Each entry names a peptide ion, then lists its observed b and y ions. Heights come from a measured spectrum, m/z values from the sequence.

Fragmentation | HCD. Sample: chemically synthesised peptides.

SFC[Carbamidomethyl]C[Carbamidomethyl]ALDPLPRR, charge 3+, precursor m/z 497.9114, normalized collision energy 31
mz[175.119] = 7 = y1
mz[214.640] = 2 = y3(2+)
mz[235.108] = 10 = b2
mz[319.708] = 100 = y5(2+)
mz[377.222] = 3 = y6(2+)
mz[395.138] = 3 = b3
mz[428.273] = 7 = y3
mz[433.764] = 6 = y7(2+)
mz[469.283] = 20 = y8(2+)
mz[549.298] = 38 = y9(2+)
mz[629.313] = 73 = y10(2+)
mz[638.410] = 27 = y5
mz[702.847] = 2 = y11(2+)
mz[753.437] = 1 = y6

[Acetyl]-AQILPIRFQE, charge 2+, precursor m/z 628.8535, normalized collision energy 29
mz[148.060] = 2 = y1
mz[242.114] = 53 = b2
mz[355.198] = 58 = b3
mz[395.216] = 4 = y6(2+)
mz[451.758] = 2 = y7(2+)
mz[468.282] = 7 = b4
mz[572.330] = 2 = y9(2+)
mz[579.289] = 3 = y4
mz[692.373] = 1 = y5
mz[789.425] = 100 = y6
mz[834.520] = 2 = b7
mz[902.509] = 23 = y7
mz[981.588] = 1 = b8
mz[1015.594] = 9 = y8
mz[1109.647] = 1 = b9

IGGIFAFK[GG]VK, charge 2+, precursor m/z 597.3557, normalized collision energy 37
mz[147.113] = 9 = y1
mz[171.113] = 36 = b2
mz[228.134] = 100 = b3
mz[246.181] = 10 = y2
mz[341.218] = 6 = b4
mz[427.250] = 2 = y6(2+)
mz[488.319] = 51 = y3
mz[635.388] = 60 = y4
mz[706.425] = 65 = y5
mz[853.493] = 93 = y6
mz[966.577] = 7 = y7
mz[1023.599] = 12 = y8
mz[1080.620] = 39 = y9

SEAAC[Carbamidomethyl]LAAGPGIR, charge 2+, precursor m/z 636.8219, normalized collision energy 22
mz[175.119] = 11 = y1
mz[217.082] = 30 = b2
mz[288.119] = 42 = b3
mz[345.224] = 1 = y3
mz[359.156] = 28 = b4
mz[442.277] = 29 = y4
mz[457.747] = 10 = y9(2+)
mz[493.266] = 7 = y10(2+)
mz[499.299] = 100 = y5
mz[519.187] = 17 = b5
mz[528.785] = 23 = y11(2+)
mz[570.336] = 74 = y6
mz[593.306] = 2 = y12(2+)
mz[632.271] = 24 = b6
mz[641.373] = 90 = y7
mz[703.308] = 21 = b7
mz[754.457] = 41 = y8
mz[774.345] = 24 = b8
mz[831.367] = 8 = b9
mz[914.488] = 45 = y9
mz[985.525] = 20 = y10
mz[1056.562] = 15 = y11
mz[1098.525] = 4 = b12

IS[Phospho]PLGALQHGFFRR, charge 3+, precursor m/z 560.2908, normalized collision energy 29
mz[175.119] = 5 = y1
mz[281.090] = 15 = b2
mz[410.222] = 1 = y6(2+)
mz[474.252] = 3 = y7(2+)
mz[530.794] = 10 = y8(2+)
mz[566.312] = 10 = y9(2+)
mz[594.823] = 100 = y10(2+)
mz[651.365] = 53 = y11(2+)
mz[682.378] = 1 = y5
mz[699.891] = 85 = y12(2+)
mz[783.391] = 4 = y13(2+)

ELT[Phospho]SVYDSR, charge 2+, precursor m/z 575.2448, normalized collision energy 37
mz[175.119] = 9 = y1
mz[243.134] = 5 = b2
mz[262.151] = 100 = y2
mz[377.178] = 61 = y3
mz[424.148] = 1 = b3
mz[540.241] = 65 = y4
mz[639.310] = 29 = y5
mz[726.342] = 32 = y6